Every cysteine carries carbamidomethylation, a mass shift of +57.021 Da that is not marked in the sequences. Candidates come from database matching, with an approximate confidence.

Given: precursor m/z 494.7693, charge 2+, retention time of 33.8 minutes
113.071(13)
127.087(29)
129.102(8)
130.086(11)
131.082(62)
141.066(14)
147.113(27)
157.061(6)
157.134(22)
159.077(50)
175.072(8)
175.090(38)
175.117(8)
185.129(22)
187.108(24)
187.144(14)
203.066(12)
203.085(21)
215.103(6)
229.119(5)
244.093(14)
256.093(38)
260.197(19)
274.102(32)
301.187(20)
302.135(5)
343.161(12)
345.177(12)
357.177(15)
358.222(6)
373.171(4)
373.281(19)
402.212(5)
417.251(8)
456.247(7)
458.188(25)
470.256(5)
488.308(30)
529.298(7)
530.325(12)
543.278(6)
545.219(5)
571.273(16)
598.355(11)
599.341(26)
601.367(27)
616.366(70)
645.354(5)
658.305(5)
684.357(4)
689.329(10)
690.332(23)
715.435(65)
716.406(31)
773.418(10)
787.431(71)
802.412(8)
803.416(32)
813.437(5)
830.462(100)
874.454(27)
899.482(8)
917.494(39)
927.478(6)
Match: ASDVQDLLK
Estimated probability: 99%
Modified residues: none
Elemental formula: C42H73N11O16
Mass error: +0.4 ppm
Bond coverage: 8 of 8
Observed mass: 987.524 Da
Ions assigned:
129.102: y1-H2O
130.086: y1-NH3
131.082: a2
141.066: b2-H2O
147.113: y1
159.077: b2
175.072: internal SD-CO
187.108: internal DV-CO
203.066: internal SD
215.103: internal DV
229.119: internal DL
244.093: internal QD
256.093: b3-H2O
260.197: y2
274.102: b3
302.135: internal SDV
343.161: internal DVQ
345.177: a4
357.177: internal QDL
358.222: y6++
373.171: b4
373.281: y3
456.247: internal VQDL
458.188: internal DVQD
488.308: y4
598.355: y5-H2O
599.341: y5-NH3
616.366: y5
715.435: y6
813.437: y7-NH3
830.462: y7
899.482: y8-H2O
917.494: y8
Probable second peptide in the scan: IALCIDGPK (2+), giving b2 185.129, y3 301.187, y5 529.298, y6 689.329, y7 802.412

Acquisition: Sample details: run type: standard. Fragmented by HCD. These are synthetic peptides, not a digest.